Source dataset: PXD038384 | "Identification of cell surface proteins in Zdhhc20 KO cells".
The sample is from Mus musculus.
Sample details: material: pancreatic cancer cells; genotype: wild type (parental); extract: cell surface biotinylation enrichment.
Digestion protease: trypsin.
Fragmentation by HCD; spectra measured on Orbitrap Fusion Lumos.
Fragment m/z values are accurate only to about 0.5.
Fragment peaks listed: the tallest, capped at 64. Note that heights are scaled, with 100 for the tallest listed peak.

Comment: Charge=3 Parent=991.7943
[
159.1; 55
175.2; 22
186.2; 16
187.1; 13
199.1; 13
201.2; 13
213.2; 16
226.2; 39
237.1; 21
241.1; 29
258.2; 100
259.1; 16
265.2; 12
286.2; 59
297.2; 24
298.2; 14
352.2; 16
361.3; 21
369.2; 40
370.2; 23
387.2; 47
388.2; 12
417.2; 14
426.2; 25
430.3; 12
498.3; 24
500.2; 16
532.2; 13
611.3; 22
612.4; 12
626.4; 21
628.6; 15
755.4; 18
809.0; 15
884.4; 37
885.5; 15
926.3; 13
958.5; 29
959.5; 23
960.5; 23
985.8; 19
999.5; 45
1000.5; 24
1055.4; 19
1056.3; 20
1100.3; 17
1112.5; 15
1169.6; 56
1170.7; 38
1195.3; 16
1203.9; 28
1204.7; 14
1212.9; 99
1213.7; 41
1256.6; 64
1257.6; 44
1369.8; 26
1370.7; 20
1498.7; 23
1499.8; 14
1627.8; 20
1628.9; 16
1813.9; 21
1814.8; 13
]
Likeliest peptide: WVTYPQAEGQWEELSGLDEEQHSVR
Match confidence: 0.99
Molecular formula: C131H189N35O45
Theoretical neutral mass: 2972.3577 Da
Share of listed intensity explained: 67%
From protein: Ephrin type-B receptor 4 (Ephb4, P54761)
Protein positions: 32-56
Residues the ladder does not order: W1-V2, P5-Q6, A7-Q10, S23-V24
Annotation:
- a(2), 258.2
- y(21)^2, 1212.9
- y(11), 1256.6
- b(2), 286.2
- y(10), 1169.6
- immonium W, 159.1
- b(3), 387.2
- y(8), 999.5
- y(11) M+1, 1257.6
- b(3)-H2O, 369.2
- y(10) M+1, 1170.7
- y(7), 884.4
- b(8)-NH3, 958.5
- y(12), 1369.8
- y(4), 498.3
- y(8) M+1, 1000.5
- y(13), 1498.7
- y(1), 175.2
- y(3), 361.3
- y(5), 626.4
- y(15), 1813.9
- y(14), 1627.8
- y(12) M+1, 1370.7
- precursor-H2O^3, 985.8
- y(6), 755.4
- y(19)^2, 1100.3
- y(14) M+1, 1628.9
- y(8)^2 or y(13)^3, 500.2
- y(7) M+1, 885.5
- y(21)^3, 809.0
- y(9), 1112.5
- y(13) M+1, 1499.8
- b(4)-H2O, 532.2
- y(15) M+1, 1814.8
- b(3) M+1, 388.2